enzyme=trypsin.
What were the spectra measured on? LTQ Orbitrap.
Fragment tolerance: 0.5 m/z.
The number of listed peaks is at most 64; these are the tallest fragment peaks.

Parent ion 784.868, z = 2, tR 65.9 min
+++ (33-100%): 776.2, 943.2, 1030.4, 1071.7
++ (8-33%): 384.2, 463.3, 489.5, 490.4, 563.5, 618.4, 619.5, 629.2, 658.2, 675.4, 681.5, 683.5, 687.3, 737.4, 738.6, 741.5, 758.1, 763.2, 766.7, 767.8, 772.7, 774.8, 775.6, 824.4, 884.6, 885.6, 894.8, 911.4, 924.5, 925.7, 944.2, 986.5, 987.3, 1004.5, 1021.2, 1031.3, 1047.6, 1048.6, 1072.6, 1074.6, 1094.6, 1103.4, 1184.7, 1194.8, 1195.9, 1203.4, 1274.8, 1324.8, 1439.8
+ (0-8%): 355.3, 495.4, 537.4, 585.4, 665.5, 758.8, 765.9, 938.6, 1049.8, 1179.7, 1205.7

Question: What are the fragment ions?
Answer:
y5	563.5
y7 +NF	824.4
y8 +S	911.4
y9 +Y	1074.6
y10 +E	1203.4
y11 +A	1274.8
b4	495.4
b5 +Y	658.2
b10-NH3	1205.7
precursor-H2O++	776.2

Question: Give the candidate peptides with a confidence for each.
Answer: FFAEYSNFSESIK (prob. 99%)

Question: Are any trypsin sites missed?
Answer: No, none.